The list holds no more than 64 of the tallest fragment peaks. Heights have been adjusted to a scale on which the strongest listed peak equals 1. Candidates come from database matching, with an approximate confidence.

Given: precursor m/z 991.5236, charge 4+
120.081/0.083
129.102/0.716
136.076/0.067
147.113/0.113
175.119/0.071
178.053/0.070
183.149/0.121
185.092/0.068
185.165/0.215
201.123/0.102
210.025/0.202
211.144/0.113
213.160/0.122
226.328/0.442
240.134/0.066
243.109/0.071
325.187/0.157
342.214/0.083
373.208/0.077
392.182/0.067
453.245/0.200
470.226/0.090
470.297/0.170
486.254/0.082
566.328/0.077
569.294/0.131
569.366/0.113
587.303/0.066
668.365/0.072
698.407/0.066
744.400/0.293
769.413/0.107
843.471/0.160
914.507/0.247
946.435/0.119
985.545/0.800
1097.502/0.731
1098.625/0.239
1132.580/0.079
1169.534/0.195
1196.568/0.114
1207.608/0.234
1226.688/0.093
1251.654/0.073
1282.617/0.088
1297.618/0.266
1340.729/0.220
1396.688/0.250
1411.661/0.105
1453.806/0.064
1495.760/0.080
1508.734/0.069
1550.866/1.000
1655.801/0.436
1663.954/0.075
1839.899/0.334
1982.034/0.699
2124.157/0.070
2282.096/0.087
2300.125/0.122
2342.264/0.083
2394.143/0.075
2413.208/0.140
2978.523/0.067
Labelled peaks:
y1 +K 147.113
y3 +PE 373.208
y6 +SQR 744.400
y7 +V 843.471
y8 +A 914.507
y10 +IA 1098.625
y11 +Q 1226.688
y12 +N 1340.729
y13 +I 1453.806
y14 +P 1550.866
y15 +L 1663.954
y20 2124.157
y22 +FA 2342.264
b2 +VL 213.160
b4 +KE 470.297
b5 +V 569.366
b6 +E 698.407
b13 1508.734
b21 2300.125
b22 +L 2413.208
b27 2978.523
y1-H2O 129.102
b21-H2O 2282.096
a2 185.165
p²⁺ 1982.034
internal LP-CO 183.149
internal VT 201.123
internal LP 211.144
internal NQ 243.109
internal PIN 325.187
internal PINQ 453.245
internal KEVE 486.254
internal PINQI 566.328
immonium F 120.081
Proposed peptides:
* VLKEVESVTPEHC(cam)IFASNTSALPINQIAAVSQRPEK [99%]
PTMs: carbamidomethylation on C13
Elemental formula: C173H284N48O56S
Calculated monoisotopic mass: 3962.0572 Da
Error: +2.1 ppm
Intensity explained: 53%
Bond coverage: 19 of 35
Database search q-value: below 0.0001
Source protein: Trifunctional enzyme subunit alpha, mitochondrial (Hadha, Q64428)
Precursor neutral mass: 3962.065 Da

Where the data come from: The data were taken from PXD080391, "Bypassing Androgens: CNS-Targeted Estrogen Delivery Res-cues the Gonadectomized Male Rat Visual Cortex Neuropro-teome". The biological source of the sample is Rattus norvegicus. Sample conditions: strain: Brown Norway; material: visual cortex; treatment: orchiectomy. Protein cleavage by trypsin. Measurements were performed with Orbitrap Exploris 480 as the instrument.